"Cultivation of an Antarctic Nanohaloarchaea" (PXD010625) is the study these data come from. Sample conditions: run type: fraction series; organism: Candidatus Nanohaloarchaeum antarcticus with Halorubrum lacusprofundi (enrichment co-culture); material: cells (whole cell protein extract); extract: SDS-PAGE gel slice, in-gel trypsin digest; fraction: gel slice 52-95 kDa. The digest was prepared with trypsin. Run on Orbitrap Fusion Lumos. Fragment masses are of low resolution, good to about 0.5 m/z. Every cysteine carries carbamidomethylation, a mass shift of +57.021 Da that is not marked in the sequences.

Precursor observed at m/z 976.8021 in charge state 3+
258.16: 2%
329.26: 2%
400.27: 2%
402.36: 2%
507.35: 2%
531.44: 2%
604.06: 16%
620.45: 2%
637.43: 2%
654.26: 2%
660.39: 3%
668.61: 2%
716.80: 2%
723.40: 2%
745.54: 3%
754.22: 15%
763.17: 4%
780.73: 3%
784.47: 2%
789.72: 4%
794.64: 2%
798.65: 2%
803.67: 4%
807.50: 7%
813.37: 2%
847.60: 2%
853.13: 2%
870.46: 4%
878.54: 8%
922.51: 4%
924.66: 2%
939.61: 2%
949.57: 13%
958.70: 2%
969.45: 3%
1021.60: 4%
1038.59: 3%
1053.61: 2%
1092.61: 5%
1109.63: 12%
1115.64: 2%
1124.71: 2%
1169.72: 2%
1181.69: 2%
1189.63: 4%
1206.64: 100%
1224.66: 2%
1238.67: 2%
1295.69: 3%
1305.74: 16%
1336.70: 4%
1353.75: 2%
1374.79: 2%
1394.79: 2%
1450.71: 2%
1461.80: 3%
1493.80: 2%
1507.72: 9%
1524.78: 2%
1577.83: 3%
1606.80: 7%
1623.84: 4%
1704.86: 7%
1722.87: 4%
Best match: QTGGPTIFHVADENGVVPCAAFEEAGVR 0.99
PTMs: only the fixed ones; Precursor error: -0.9 ppm; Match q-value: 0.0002; Stretches of unproven order: Q1-V10, A11-D12, P18-C19, A25-R28
Peak labels:
1206.64	y11
604.06	y11²⁺ or b12-H2O²⁺
1305.74	y12
754.22	b15-H2O²⁺
949.57	y9
1109.63	y10 or b11
1507.72	b15-NH3
878.54	y8
1606.80	b16-NH3
1704.86	y16
807.50	y7
1623.84	b16
1722.87	b17
763.17	b15²⁺
1021.60	b10-NH3
922.51	b9-NH3
1336.70	b13-NH3
1189.63	y11-NH3
1038.59	b10
1461.80	y14
660.39	y6
531.44	y5
784.47	b8-H2O
402.36	y4
1524.78	b15
637.43	b7-H2O
1450.71	b14-NH3
1224.66	b12
1353.75	b13